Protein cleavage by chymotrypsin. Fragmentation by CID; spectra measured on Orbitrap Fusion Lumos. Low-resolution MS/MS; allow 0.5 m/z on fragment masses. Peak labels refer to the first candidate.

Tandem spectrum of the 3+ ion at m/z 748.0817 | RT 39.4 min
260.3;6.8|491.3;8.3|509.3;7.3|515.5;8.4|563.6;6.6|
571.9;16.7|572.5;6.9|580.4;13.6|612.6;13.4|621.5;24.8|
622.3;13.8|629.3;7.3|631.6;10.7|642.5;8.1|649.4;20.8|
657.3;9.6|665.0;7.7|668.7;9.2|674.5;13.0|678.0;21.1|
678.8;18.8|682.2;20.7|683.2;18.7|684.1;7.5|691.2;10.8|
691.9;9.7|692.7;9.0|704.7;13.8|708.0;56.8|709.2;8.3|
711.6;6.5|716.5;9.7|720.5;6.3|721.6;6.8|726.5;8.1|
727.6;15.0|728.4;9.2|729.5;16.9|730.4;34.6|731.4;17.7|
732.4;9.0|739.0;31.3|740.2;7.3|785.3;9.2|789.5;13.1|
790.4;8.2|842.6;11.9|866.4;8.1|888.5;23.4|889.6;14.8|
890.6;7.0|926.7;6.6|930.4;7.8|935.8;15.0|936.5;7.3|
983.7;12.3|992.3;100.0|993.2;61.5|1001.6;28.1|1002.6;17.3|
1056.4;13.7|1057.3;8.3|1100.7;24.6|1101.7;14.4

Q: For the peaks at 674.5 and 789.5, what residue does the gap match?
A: With a residue mass of 115.0, aspartate (D) matches the gap of 115.0.

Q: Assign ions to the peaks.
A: b(18)²⁺ (992.3); y(8) (1001.6); b(12)²⁺ (621.5); y(9) (1100.7); y(7) (888.5); b(13)²⁺ (678.0); y(8) iso1 (1002.6); b(7) (729.5); b(11)²⁺ (571.9); b(17)²⁺ (935.8); b(14)²⁺ (727.6); y(7) iso1 (889.6); y(9) iso1 (1101.7); b(19)³⁺ (704.7); b(19)²⁺ (1056.4); b(12)-H2O²⁺ (612.6); y(6) (789.5); y(5) (674.5); b(16)²⁺ (842.6); y(5)-NH3 (657.3); b(15)²⁺ (785.3); b(10)²⁺ (515.5); y(6) iso1 (790.4); b(6) (642.5); y(2) (260.3); b(17)-H2O²⁺ (926.7); b(7)-H2O (711.6)

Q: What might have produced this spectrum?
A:
1. ASKKVQSDGQIVLVDDWIKL (99%)

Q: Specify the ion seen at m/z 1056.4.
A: The peak at m/z 1056.4 is the ion b(19)²⁺, which here means the first 19 residues (ASKKVQSDGQIVLVDDWIK), charge 2+.

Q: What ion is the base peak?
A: mz=992.3; ion=b(18)²⁺; description=the first 18 residues (ASKKVQSDGQIVLVDDWI), charge 2+

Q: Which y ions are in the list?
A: y2, y5, y6, y7, y8 and y9.

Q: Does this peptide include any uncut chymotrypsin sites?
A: The sequence shows 2: after L13 and W17.